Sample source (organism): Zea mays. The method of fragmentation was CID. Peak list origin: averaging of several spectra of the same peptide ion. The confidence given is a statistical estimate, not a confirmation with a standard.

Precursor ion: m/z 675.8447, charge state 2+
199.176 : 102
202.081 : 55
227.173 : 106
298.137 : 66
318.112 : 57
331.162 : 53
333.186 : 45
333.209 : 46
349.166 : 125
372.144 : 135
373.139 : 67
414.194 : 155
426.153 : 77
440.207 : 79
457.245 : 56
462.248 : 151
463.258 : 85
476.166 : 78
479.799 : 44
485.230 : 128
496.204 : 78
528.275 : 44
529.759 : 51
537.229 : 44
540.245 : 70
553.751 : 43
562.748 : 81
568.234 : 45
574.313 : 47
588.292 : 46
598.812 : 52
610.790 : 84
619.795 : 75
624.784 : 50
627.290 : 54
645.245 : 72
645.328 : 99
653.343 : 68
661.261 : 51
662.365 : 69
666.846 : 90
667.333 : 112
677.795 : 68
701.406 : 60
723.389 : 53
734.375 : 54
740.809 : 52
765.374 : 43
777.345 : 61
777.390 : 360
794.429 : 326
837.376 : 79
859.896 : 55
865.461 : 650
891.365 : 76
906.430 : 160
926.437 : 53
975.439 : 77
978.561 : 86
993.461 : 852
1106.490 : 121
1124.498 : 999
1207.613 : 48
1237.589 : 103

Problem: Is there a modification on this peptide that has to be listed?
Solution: No.

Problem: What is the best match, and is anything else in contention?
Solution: ILMSEDTVLDSK - 0.99

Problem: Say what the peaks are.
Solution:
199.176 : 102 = a2
202.081 : 55 = unknown
227.173 : 106 = b2
298.137 : 66 = unknown
318.112 : 57 = unknown
331.162 : 53 = y3-H2O
333.186 : 45 = unknown
333.209 : 46 = unknown
349.166 : 125 = y3
372.144 : 135 = unknown
373.139 : 67 = unknown
414.194 : 155 = unknown
426.153 : 77 = unknown
440.207 : 79 = unknown
457.245 : 56 = unknown
462.248 : 151 = y4
463.258 : 85 = y4+i
476.166 : 78 = unknown
479.799 : 44 = unknown
485.230 : 128 = unknown
496.204 : 78 = unknown
528.275 : 44 = unknown
529.759 : 51 = unknown
537.229 : 44 = unknown
540.245 : 70 = unknown
553.751 : 43 = y10-H2O²⁺
562.748 : 81 = y10²⁺
568.234 : 45 = unknown
574.313 : 47 = unknown
588.292 : 46 = unknown
598.812 : 52 = unknown
610.790 : 84 = unknown
619.795 : 75 = unknown
624.784 : 50 = unknown
627.290 : 54 = unknown
645.245 : 72 = unknown
645.328 : 99 = unknown
653.343 : 68 = unknown
661.261 : 51 = unknown
662.365 : 69 = y6
666.846 : 90 = unknown
667.333 : 112 = unknown
677.795 : 68 = unknown
701.406 : 60 = unknown
723.389 : 53 = unknown
734.375 : 54 = unknown
740.809 : 52 = unknown
765.374 : 43 = unknown
777.345 : 61 = unknown
777.390 : 360 = y7
794.429 : 326 = unknown
837.376 : 79 = unknown
859.896 : 55 = unknown
865.461 : 650 = unknown
891.365 : 76 = unknown
906.430 : 160 = y8
926.437 : 53 = unknown
975.439 : 77 = unknown
978.561 : 86 = unknown
993.461 : 852 = y9
1106.490 : 121 = y10-H2O
1124.498 : 999 = y10
1207.613 : 48 = unknown
1237.589 : 103 = y11

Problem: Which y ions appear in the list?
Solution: y3, y4, y6, y7, y8, y9, y10 and y11.

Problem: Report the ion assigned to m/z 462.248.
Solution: Identity of m/z 462.248: y4 - the last 4 residues (LDSK), charge 1+.

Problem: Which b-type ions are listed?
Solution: b2.